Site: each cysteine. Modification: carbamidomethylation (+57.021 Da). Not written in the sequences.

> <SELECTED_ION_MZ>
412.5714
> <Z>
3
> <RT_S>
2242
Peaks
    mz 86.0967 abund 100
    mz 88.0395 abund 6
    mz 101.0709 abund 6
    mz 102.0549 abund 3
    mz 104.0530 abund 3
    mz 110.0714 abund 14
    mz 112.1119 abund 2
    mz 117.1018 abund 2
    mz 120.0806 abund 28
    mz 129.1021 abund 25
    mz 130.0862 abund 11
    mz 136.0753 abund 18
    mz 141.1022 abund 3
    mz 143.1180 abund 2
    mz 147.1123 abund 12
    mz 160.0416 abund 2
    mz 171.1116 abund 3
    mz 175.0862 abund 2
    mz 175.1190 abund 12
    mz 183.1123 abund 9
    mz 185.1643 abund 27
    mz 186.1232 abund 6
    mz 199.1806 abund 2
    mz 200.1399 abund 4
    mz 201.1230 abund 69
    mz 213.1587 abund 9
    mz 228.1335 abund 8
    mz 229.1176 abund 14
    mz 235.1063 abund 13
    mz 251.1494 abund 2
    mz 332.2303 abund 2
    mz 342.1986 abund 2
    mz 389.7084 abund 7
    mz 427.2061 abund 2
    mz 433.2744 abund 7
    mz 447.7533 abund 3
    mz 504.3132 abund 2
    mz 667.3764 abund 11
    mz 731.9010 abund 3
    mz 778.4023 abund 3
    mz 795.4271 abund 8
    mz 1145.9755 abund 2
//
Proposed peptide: DLLVQYATGKK
Certainty: very high, 99%
Also possible: none close
Elemental formula: C56H94N14O17
Bonds covered: 8 of 10
Source protein: Protein SDA1 homolog (SDAD1, Q9NVU7)
Protein's organism: Homo sapiens
Observed mass: 1234.692 Da
Ion assignments:
* 147.11 = y1
* 332.23 = y3
* 433.27 = y4
* 504.31 = y5
* 667.38 = y6
* 795.43 = y7
* 447.75 = y8^2
* 229.12 = b2
* 342.20 = b3
* 129.10 = y1-H2O
* 130.09 = y1-NH3
* 778.40 = y7-NH3
* 389.71 = y7-NH3^2
* 88.04 = a1
* 201.12 = a2
* 185.16 = LV-CO internal
* 186.12 = GK internal
* 200.14 = VQ-CO internal
* 213.16 = LV internal
* 228.13 = VQ internal
* 235.11 = YA internal
* 86.10 = imm L/I
* 101.07 = imm Q
* 136.08 = imm Y

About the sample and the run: Sample organism: Homo sapiens. The study derivatised the antileukemic sesquiterpene lactone micheliolide by engineered P450 C–H hydroxylation and used the resulting biotinylated affinity probes to profile its protein targets in leukemia cells. Cell lysates were pre-treated with micheliolide (competition control) or DMSO, then pulled down with each probe in triplicate and analysed by proteomics. Sample conditions: strain: M9-ENL1; material: cell lysate; extract: neutravidin pull-down with biotinylated micheliolide probe. The protease here was trypsin. For these measurements the instrument was Q Exactive Plus and fragmentation was done by HCD.